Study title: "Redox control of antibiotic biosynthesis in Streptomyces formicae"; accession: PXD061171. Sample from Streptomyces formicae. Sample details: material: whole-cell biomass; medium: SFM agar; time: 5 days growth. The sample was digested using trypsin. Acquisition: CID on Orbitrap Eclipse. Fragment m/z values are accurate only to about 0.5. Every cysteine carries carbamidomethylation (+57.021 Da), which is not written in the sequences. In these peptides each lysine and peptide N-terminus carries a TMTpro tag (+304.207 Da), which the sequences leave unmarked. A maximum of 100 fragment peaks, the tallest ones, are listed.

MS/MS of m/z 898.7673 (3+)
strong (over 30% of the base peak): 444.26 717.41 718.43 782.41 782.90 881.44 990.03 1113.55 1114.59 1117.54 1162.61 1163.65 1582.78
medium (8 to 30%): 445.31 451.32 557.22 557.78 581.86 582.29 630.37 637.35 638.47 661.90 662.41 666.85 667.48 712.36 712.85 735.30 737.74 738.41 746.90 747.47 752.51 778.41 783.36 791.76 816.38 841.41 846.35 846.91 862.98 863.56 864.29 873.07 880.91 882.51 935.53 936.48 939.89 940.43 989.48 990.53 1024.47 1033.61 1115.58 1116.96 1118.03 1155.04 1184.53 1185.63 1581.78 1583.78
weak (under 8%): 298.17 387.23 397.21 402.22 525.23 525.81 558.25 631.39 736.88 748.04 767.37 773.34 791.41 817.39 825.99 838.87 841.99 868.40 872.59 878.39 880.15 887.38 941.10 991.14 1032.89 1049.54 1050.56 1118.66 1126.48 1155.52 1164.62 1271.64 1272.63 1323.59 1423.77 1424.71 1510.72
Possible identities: {"DWESLGGICTSAPEAVSWGPDR": "99%"}
Elemental formula: C111[13C]7H177N29[15N]2O39S
Calculated mass: 2693.2716 Da
Species: Streptomyces formicae
Observed mass: 2693.280 Da
Order taken from the database: D1-E3, S4-L5, C9-T10, P13-E14, P20-R22
Annotated peaks: y3+ +PDR at 387.23 | y4+ +G at 444.26 | y5+ +W at 630.37 | y6+ +S at 717.41 | y7+ +V at 816.38 | y8+ +A at 887.38 | y10+ +PE at 1113.55 | y11+ +A at 1184.53 | y12+ +S at 1271.64 | b3+ +DWE at 735.30 | b5+ +SL at 935.53 | b7+ +GG at 1049.54 | b8+ +I at 1162.61 | b10+ +CT at 1423.77 | b11+ +S at 1510.72 | b12+ +A at 1581.78 | b12++ at 791.41 | b15++ +PEA at 940.43 | b16++ +V at 989.48 | b19++ +SWG at 1155.04 | b11-H2O++ at 746.90 | b12-H2O++ at 782.41 | y4+ 13C at 445.31 | y5+ 13C at 631.39 | y6+ 13C at 718.43 | y7+ 13C at 817.39 | b5+ 13C at 936.48 | b7+ 13C at 1050.56 | y10+ 13C at 1114.59 | b8+ 13C at 1163.65 | y11+ 13C at 1185.63 | y12+ 13C at 1272.63